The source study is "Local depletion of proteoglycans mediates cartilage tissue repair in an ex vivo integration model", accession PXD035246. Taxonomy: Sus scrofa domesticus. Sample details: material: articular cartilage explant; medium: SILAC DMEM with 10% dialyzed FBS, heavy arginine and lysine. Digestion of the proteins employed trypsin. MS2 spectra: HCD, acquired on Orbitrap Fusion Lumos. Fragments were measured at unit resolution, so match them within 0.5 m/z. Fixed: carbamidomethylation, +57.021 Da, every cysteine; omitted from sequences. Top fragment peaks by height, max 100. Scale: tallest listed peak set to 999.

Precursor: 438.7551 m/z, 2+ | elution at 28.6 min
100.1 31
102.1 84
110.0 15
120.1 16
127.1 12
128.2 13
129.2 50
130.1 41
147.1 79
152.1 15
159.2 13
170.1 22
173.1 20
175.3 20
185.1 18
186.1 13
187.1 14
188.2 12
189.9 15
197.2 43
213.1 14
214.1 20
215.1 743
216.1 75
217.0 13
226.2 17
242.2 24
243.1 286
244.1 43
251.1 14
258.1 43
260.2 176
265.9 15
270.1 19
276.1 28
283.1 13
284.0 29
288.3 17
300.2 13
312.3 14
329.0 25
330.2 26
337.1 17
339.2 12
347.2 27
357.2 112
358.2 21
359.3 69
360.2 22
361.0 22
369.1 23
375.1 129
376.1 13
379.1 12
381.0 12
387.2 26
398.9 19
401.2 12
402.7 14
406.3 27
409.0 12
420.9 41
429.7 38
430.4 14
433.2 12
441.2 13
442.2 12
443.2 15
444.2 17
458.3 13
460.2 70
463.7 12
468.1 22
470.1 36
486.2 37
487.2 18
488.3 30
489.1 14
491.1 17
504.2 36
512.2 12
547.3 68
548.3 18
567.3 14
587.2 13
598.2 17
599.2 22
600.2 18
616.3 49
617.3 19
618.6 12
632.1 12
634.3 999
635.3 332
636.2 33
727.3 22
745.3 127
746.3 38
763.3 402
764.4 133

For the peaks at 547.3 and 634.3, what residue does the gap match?
It works out to 87.0, which fits serine (S) (residue mass 87.0).

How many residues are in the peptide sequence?
8 residues.

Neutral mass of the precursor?
The expression (m/z − 1.00728) × 2 evaluates to 875.496 Da.

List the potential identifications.
LESSTVLK [high, 99%]

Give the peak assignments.
  147.1 y1
  215.1 a2
  242.2 y2-H2O
  243.1 b2
  260.2 y2
  330.2 b3
  359.3 y3
  360.2 y3 isotope
  460.2 y4
  547.3 y5
  548.3 y5 isotope
  599.2 b6-H2O
  616.3 y6-H2O
  634.3 y6
  635.3 y6 isotope
  745.3 y7-H2O
  763.3 y7
  764.4 y7 isotope

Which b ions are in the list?
b2 and b3.